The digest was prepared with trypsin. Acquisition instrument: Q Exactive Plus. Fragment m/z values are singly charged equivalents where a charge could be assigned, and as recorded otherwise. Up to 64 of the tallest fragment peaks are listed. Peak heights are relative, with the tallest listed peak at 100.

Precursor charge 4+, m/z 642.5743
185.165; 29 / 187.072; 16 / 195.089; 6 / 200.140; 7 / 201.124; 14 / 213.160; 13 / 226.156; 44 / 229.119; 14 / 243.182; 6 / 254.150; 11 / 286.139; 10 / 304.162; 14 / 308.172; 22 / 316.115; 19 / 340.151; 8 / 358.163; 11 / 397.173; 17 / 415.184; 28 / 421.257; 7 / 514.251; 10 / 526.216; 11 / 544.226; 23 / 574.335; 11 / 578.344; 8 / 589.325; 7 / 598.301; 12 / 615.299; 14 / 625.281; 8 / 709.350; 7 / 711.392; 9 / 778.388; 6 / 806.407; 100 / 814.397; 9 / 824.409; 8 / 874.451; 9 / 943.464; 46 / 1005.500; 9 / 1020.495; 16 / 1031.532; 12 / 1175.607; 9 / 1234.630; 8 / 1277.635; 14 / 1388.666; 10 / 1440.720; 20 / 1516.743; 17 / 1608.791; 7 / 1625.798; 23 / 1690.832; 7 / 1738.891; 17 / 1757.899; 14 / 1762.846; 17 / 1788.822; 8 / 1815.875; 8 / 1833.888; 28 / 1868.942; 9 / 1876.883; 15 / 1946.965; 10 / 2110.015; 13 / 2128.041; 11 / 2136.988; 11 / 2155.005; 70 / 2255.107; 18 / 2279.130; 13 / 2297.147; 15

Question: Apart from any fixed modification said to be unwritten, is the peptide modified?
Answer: Modifications to report: none.

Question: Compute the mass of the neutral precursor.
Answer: First m/z − 1.00728, then × 4: 2566.268 Da.

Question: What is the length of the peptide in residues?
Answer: Peptide length = 23 residues.

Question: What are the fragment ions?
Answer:
  574.34 y5+
  711.39 y6+
  874.45 y7+
  1005.50 y8+
  1175.61 y10+
  1440.72 y12+
  1625.80 y14+
  1738.89 y15+
  1020.50 y18++
  2155.01 y19+
  213.16 b2+
  1608.79 y14-NH3+
  2136.99 y19-H2O+
  185.17 a2+
  340.15 DEI-H2O internal
  358.16 DEI internal
  415.18 GDEI internal

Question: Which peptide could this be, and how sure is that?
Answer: IVTVDGDEIGQHQGLMYHTLGQR
How sure: confident, 99%

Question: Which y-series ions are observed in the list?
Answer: y5, y6, y7, y8, y10, y12, y14, y15, y18 and y19.

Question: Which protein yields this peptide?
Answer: tRNA-specific 2-thiouridylase MnmA (mnmA, A0A0M9INZ5), residues 241 to 263.

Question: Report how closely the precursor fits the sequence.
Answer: With a calculated m/z of 642.5722, the error comes to +3.2 ppm.